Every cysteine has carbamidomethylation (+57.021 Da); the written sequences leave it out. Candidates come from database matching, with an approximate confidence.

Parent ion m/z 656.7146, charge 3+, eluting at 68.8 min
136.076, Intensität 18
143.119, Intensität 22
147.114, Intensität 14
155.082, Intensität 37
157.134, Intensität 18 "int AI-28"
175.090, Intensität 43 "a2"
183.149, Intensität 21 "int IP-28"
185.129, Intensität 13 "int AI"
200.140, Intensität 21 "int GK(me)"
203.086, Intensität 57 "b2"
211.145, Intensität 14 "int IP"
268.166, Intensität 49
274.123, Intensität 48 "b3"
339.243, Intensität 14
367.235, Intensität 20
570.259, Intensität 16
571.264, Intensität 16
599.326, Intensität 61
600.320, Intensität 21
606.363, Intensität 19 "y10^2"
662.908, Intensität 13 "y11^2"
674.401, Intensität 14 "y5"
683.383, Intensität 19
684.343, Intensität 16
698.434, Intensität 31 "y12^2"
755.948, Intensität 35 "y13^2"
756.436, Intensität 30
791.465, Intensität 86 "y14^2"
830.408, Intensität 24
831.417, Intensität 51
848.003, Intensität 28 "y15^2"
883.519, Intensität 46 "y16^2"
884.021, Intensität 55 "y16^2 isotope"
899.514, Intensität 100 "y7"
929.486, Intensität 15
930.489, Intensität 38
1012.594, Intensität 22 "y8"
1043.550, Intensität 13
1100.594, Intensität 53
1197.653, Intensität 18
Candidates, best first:
- AMAIADALGK(me)IPQTVLWR	strong
Modified residues: methylation on K10
Elemental formula: C90H150N24O23S
Theoretical neutral mass: 1967.1026 Da
Share of listed intensity explained: 55%
Cleavages seen: 10 of 17
Observed mass: 1967.122 Da

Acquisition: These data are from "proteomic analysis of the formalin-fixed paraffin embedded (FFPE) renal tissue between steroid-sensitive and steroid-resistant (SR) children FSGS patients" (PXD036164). Species of origin: Homo sapiens. Sample conditions: material: kidney biopsy, formalin-fixed paraffin-embedded; clinical group: focal segmental glomerulosclerosis (children). The digest was prepared with trypsin. Mass spectrometer Q Exactive HF, fragmentation HCD.